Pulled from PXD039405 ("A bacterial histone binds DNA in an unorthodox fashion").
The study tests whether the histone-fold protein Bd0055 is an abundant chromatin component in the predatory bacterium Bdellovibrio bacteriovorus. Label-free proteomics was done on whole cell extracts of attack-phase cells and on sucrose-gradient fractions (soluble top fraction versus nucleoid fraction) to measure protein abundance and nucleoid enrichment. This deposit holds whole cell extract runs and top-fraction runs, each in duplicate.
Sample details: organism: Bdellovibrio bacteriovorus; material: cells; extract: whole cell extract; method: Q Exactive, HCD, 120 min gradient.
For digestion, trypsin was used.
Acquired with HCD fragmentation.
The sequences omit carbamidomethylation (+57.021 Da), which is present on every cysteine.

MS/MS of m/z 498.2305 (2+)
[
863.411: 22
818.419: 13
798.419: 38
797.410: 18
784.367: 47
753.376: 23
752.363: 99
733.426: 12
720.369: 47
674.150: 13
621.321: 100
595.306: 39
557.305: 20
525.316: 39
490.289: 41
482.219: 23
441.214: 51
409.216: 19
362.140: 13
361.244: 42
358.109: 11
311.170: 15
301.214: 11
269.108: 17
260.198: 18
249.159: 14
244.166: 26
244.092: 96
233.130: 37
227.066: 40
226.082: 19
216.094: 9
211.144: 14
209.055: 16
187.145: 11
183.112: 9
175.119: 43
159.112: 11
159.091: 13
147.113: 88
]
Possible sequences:
- DQMMETLK - high, 99%
PTMs: none; Elemental formula: C40H70N10O15S2; Error: +0.1 ppm; Bond coverage: 6 of 7; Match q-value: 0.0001; Protein's organism: Bdellovibrio bacteriovorus; Measured neutral mass: 994.446 Da; Order not shown by the fragments: D1-Q2
Ion assignments:
y1 147.113
a2 216.094
b2-H2O 226.082
b2-NH3 227.066
b2 244.092
y2 260.198
y5++ 311.170
b3-NH3 358.109
y3 361.244
internal MET 362.140
y4 490.289
y5 621.321
y6 752.363
y7-NH3 863.411